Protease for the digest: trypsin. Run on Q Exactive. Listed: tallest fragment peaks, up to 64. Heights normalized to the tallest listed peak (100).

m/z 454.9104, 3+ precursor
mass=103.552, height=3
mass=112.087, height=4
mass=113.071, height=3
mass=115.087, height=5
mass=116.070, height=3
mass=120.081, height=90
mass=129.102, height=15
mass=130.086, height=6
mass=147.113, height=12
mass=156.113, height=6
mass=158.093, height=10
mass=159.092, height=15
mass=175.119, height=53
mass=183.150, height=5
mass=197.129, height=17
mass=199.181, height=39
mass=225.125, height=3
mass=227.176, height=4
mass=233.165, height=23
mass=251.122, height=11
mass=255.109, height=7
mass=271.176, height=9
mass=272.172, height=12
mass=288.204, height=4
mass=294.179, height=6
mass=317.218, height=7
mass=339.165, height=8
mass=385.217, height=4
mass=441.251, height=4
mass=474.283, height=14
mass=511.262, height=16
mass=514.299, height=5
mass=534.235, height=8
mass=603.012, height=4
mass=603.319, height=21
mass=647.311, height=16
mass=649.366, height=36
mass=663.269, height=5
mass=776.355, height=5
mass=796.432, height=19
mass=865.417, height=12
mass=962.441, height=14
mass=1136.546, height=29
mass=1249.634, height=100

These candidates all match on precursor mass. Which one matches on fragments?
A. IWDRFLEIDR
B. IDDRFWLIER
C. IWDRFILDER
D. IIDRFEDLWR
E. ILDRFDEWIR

It's E: ILDRFDEWIR. Matched b and y fragment ions: 2 for A, 3 for B, 2 for C, 7 for D and 9 for E.

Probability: 0.99
Fragment assignments: y1 175.119, y2 288.204, y3 474.283, y4 603.319, y6 865.417, y7 2+ 511.262, y8 1136.546, y9 1249.634, b2 227.176, y1-NH3 158.093, y2-NH3 271.176, a2 199.181, LDR internal 385.217, DRFD internal 534.235, immonium R-NH3 112.087, immonium F 120.081, immonium W 159.092